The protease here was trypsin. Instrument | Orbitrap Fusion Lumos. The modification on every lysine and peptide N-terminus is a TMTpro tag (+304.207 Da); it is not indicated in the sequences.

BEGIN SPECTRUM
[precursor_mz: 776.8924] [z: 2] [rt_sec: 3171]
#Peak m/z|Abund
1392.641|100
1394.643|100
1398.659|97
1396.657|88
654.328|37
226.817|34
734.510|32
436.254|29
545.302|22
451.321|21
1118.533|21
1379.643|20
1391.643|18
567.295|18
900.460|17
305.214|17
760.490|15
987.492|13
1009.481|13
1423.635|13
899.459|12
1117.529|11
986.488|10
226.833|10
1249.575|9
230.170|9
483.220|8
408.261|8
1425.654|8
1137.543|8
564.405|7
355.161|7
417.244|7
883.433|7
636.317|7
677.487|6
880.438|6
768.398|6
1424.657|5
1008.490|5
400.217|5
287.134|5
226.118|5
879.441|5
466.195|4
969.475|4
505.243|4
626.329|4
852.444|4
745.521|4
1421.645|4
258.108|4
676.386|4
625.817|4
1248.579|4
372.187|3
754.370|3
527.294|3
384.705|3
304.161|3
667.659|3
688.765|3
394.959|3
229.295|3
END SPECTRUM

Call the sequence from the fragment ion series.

The 2+ precursor at m/z 776.8924 corresponds to a neutral mass of 1551.770 Da.

y ladder as read from the C-terminus, with water plus a proton (19.018) as the base:
y2 304.161: +285.143 = maybe E + R, or V + W; order not shown
y3 417.244: +113.083 = L/I
y4 545.302: +128.058 = Q
y(n) 899.459: +354.157 = a gap, left open
y(n) 986.488: +87.029 = S
y(n) 1117.529: +131.041 = M
Spacing between the final y ion and MH+: 435.25 = M with the terminal +304.21

Starting from a proton (1.007), the b series reads from the N-terminus:
b1 436.254: +435.247 = M with the terminal +304.21
b2 567.295: +131.041 = M
b3 654.328: +87.033 = S
b5 879.441: +225.113 = maybe P + Q; order not shown
b6 1008.490: +129.049 = E

So far the sequence reads MMS(225.113 Da)EQL(285.143 Da), with masses in place of the unread parts. Any L could be I.

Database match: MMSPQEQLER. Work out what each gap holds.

225.113 Da is PQ, whose residues add up to 225.111.
285.143 Da is ER, whose residues add up to 285.144.
Whole peptide: calculated 1551.771 Da, measured 1551.770.

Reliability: confident, 99%
Fragment matches: 287.134 = y2-NH3, 304.161 = y2, 305.214 = tag ion, 355.161 = internal PQE, 400.217 = y3-NH3, 408.261 = a1, 417.244 = y3, 436.254 = b1, 483.220 = internal PQEQ, 527.294 = y4-H2O, 545.302 = y4, 567.295 = b2, 626.329 = a3, 636.317 = b3-H2O, 654.328 = b3, 879.441 = b5, 899.459 = y7, 986.488 = y8, 987.492 = y8 iso1, 1008.490 = b6, 1117.529 = y9, 1118.533 = b7-H2O